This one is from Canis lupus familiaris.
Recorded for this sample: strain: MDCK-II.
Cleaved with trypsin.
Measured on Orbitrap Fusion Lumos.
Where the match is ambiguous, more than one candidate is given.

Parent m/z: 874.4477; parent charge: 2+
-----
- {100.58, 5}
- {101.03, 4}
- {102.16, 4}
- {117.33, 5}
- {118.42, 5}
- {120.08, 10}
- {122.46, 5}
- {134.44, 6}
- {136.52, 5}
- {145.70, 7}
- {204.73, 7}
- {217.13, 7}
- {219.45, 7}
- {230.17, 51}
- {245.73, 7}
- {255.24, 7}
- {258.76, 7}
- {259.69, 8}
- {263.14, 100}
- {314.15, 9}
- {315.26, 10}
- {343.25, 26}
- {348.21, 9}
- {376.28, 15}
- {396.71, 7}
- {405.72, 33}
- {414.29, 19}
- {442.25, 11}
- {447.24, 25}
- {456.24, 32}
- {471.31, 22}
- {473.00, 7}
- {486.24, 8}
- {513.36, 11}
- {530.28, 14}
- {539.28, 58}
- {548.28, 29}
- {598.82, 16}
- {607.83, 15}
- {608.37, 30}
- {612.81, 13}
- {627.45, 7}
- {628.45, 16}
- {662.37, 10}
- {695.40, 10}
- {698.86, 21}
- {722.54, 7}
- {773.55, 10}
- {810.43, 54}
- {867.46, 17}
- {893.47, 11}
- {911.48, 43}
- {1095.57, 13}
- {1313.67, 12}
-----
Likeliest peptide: (+229.16)-IQHSDTPSFATAPF
Confidence: 0.99
Modified residues: a TMT 6/10/11-plex tag on the N-terminus | Molecular formula: C77[13C]4H119N18[15N]O24 | Calculated monoisotopic mass: 1746.8780 Da | Mass error: +1.6 ppm | Neutral mass: 1746.881 Da | Termini: one end was not made by the enzyme | Stretches of unproven order: P7-S8, F9-A10, T11-A12, P13-F14
Peak identities: 120.08 (imm. F), 230.17 (intact tag), 263.14 (y_2), 315.26 (a_1), 343.25 (b_1), 471.31 (b_2), 539.28 (b_8-H2O++), 548.28 (b_8++), 608.37 (b_3), 612.81 (b_9-H2O++), 695.40 (b_4), 698.86 (b_11-H2O++), 810.43 (b_5), 893.47 (b_6-H2O), 911.48 (b_6), 1095.57 (b_8), 1313.67 (b_10)